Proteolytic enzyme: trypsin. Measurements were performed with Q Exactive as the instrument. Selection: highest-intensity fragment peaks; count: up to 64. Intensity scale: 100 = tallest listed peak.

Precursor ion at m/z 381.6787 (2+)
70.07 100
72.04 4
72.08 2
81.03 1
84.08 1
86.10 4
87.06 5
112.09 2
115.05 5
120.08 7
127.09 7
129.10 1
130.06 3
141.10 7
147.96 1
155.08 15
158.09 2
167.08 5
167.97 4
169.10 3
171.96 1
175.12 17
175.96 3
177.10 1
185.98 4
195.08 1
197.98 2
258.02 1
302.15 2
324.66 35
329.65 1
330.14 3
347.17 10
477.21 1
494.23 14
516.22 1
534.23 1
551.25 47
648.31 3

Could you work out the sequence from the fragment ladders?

Taking the precursor at m/z 381.6787 with its charge of 2+, we get a neutral mass of 761.343 Da.

Start at 19.018 (water plus a proton) and follow the y series from the C-terminus:
y1 175.12: +156.10 = R
y3 347.17: +172.05 = a gap, perhaps D + G
y4 494.23: +147.06 = F
y5 551.25: +57.02 = G
y6 648.31: +97.06 = P
Remainder from the last y ion to MH+: 114.04 = possibly N, or G + G

From these steps alone: [114.04 Da]PGF[172.05 Da]R.

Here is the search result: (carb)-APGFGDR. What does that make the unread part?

Gap 114.04 -> (carb)-A (114.043)
Gap 172.05 -> GD (172.048)
Whole peptide: calculated 761.346 Da, measured 761.343.

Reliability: 90%
Annotation: 70.07 [P immonium], 87.06 [a1], 112.09 [R-NH3 immonium], 115.05 [b1], 120.08 [F immonium], 127.09 [PG-CO internal], 155.08 [PG internal], 158.09 [y1-NH3], 175.12 [y1], 302.15 [PGF internal], 324.66 [y6²⁺], 330.14 [y3-NH3], 347.17 [y3], 477.21 [y4-NH3], 494.23 [y4], 534.23 [y5-NH3], 551.25 [y5], 648.31 [y6]